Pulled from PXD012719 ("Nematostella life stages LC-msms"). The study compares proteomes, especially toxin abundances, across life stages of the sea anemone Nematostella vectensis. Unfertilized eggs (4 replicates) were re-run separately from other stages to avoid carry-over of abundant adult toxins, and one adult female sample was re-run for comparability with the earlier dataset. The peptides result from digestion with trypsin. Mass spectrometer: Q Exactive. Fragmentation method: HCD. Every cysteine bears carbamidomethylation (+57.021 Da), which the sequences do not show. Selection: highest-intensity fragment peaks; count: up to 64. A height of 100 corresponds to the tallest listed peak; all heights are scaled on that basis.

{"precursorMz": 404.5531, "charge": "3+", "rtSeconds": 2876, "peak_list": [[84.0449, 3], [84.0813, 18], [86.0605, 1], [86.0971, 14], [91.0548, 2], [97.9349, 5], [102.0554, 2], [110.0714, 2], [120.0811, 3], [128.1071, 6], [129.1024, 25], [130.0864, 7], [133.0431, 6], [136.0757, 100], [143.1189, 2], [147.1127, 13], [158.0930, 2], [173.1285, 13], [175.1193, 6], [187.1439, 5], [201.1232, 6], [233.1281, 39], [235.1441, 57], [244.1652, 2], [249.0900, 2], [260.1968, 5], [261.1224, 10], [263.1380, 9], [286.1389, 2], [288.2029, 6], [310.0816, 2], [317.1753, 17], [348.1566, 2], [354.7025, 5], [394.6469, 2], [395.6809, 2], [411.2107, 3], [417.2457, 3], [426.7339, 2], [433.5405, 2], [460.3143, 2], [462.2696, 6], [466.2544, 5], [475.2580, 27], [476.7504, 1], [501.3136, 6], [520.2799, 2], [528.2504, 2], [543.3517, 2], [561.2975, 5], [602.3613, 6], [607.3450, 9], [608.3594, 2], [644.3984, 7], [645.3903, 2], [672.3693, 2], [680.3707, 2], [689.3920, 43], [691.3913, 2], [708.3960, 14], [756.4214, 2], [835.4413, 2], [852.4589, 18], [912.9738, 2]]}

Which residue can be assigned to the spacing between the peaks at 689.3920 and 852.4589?
Between the peaks lies a gap of 163.0669, matching tyrosine (Y), for which the residue mass is 163.0633.

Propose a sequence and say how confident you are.
YVPYSTTRPK, 99%

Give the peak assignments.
[(136.0757, "Y immonium"), (235.1441, "a2"), (689.3920, "y6"), (233.1281, "internal-PY-CO"), (475.2580, "y8²⁺"), (129.1024, "y1-H2O"), (852.4589, "y7"), (84.0813, "K-NH3 immonium"), (317.1753, "y8³⁺"), (147.1127, "y1"), (261.1224, "internal-PY"), (263.1380, "b2"), (130.0864, "y1-NH3"), (501.3136, "y4"), (602.3613, "y5"), (466.2544, "y8-H2O²⁺"), (348.1566, "internal-PYS"), (244.1652, "y2"), (672.3693, "y6-NH3"), (426.7339, "y7²⁺")]